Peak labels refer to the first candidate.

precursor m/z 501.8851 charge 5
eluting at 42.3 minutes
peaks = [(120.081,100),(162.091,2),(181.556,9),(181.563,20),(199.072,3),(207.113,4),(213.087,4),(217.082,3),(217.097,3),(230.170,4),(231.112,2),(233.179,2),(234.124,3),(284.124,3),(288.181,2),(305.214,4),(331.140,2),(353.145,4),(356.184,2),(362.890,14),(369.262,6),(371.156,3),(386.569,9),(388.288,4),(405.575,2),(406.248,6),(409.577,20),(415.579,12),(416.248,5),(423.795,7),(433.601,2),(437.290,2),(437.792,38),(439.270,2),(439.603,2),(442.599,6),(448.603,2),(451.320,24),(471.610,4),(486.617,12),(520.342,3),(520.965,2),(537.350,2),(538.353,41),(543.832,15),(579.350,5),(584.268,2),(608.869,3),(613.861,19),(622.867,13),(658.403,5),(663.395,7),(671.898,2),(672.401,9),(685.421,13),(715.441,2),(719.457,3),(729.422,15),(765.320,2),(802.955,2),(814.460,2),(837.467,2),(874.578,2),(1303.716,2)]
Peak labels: y1 +K[TMTpro] (451.320), y2 +S (538.353), y3 +F (685.421), y4 +E (814.460), b1++ +[TMTpro]-K[TMTpro] (369.262), b2 +H (874.578), b2++ (437.792), b4++ +PD (543.832), b4+++ (362.890), b5++ +A (579.350), b5+++ (386.569), b6++ +S (622.867), b6+++ (415.579), b7++ +V (672.401), b7+++ (448.603), b8++ +N (729.422), b8+++ (486.617), b9++ +F (802.955), y2-H2O (520.342), b6-H2O++ (613.861), b7-H2O++ (663.395), b10-H2O++ (837.467), SE-H2O internal (199.072), PD internal (213.087), SE internal (217.082), PDA internal (284.124), PDAS internal (371.156), PDASVN internal (584.268), immonium F (120.081), tag ion (305.214)
ID: [TMTpro]-K[TMTpro]HPDASVNFSEFSK[TMTpro] (almost certain, 99%)
Modified residues: a TMTpro tag on the N-terminus, a TMTpro tag on K1 and a TMTpro tag on K14
Molecular formula: C95[13C]21H180N22[15N]6O32
Calculated mass: 2504.3845 Da
Explained intensity: 73%
Bonds covered: 12 of 13
Source protein: High mobility group protein B1 (HMGB1, P09429)
Position in protein: 30-43

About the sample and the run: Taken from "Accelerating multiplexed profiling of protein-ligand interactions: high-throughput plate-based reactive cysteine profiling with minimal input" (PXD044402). Taxon: Homo sapiens. The study develops a plate-based, low-input, 18-plex TMT reactive cysteine profiling platform and uses it to screen electrophile libraries and covalent drugs for cysteine engagement in native human cell proteomes. Compound-treated lysates are labelled with a desthiobiotin iodoacetamide probe, multiplexed with TMT, enriched on streptavidin and analysed by LC-MS/MS. HEK293T lysate (10–20 µg) treated with compounds (50 µM, 1 h), DBIA probe labelling, SP3 one-pot digestion (Lys-C/trypsin), TMT 18-plex labelling, streptavidin enrichment of probe-labelled cysteine peptides, fractionation, Orbitrap Eclipse LC-MS/MS. Conditions of this sample: strain: HEK293T; material: cell lysate; extract: DBIA-labelled cysteine peptides, streptavidin enrichment. Protein cleavage by trypsin. Fragmentation by HCD; spectra measured on Orbitrap Eclipse.